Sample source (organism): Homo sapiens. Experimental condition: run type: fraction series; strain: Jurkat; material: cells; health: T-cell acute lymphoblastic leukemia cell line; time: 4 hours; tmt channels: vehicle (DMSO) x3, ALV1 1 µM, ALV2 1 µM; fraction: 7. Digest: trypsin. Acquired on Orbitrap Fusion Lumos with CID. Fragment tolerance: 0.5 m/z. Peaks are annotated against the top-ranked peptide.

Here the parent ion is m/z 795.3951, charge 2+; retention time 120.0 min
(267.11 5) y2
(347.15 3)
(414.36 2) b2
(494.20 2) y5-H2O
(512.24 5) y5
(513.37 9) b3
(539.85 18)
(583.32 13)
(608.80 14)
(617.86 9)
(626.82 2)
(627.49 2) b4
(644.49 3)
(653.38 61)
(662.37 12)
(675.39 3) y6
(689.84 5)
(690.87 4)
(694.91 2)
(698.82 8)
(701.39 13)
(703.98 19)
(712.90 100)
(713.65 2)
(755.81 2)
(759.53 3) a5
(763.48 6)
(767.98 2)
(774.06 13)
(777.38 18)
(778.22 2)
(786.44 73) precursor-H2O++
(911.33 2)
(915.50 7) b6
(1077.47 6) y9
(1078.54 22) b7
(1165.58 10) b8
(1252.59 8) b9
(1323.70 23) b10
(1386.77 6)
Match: (+229.16)-ALVNC(+57.02)QYSSATF
Conf.: 99%
Competing matches: none in contention
PTMs: a TMT 6/10/11-plex tag on the N-terminus and carbamidomethylation on C5; Chemical formula: C67[13C]4H109N16[15N]O22S; Theoretical neutral mass: 1588.7758 Da; From protein: Exosome complex component RRP41 (EXOSC4, Q9NPD3); Location: 70-81; Neutral mass: 1588.776 Da; Order not fixed by the main ion series: A1-L2, C5-Q6, T11-F12